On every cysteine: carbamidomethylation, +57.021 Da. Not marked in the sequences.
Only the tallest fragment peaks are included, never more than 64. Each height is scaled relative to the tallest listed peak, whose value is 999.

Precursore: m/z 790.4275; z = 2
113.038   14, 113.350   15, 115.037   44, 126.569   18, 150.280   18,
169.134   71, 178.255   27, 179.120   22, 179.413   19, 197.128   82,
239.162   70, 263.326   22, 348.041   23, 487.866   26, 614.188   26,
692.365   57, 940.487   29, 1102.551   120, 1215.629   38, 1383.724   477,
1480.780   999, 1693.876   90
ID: VPPAINQFTQALDR(+10.01) (highly likely, 85%); or none of these (less likely, 15%)
Modifications: a heavy SILAC label on R14 | Elemental formula: C64[13C]6H112N16[15N]4O21 | Precursor error: +0.7 ppm | Share of listed intensity explained: 81% | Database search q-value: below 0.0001
Explained peaks: 1480.780 y13, 1383.724 y12, 1102.551 y9, 197.128 b2, 169.134 a2, 692.365 y12^2, 1215.629 y10, 179.120 b2-18

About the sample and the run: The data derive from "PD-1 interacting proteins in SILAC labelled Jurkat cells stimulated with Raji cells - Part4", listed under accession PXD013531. Species sampled: Homo sapiens. Protease used: trypsin. Acquisition was done on Orbitrap Fusion Lumos. Note that fragments of known charge are reported as if singly charged.